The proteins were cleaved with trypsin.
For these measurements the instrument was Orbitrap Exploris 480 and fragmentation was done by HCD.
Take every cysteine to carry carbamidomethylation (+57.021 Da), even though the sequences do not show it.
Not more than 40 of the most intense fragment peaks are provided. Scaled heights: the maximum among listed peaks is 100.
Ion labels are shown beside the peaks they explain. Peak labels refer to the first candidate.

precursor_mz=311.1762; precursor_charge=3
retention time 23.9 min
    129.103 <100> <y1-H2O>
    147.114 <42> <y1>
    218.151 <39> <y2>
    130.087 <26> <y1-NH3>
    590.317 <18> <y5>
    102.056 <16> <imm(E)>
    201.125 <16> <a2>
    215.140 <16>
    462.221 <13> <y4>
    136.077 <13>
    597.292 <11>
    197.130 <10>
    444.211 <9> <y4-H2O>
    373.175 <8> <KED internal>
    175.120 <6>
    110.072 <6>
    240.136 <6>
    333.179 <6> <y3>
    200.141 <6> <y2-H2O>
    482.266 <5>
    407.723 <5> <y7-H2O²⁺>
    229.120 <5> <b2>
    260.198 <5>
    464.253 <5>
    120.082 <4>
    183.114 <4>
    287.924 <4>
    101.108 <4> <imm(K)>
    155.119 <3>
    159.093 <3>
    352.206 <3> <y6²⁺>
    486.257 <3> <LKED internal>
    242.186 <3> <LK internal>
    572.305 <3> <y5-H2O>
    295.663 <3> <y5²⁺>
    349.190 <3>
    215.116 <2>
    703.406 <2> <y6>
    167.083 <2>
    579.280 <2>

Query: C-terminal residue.
K = lysine.

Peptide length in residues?
Its length is 8 residues.

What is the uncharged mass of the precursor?
930.507 Da, where the mass equals 3 times (m/z − 1.00728).

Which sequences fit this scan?
VELKEDAK (prob. 99%)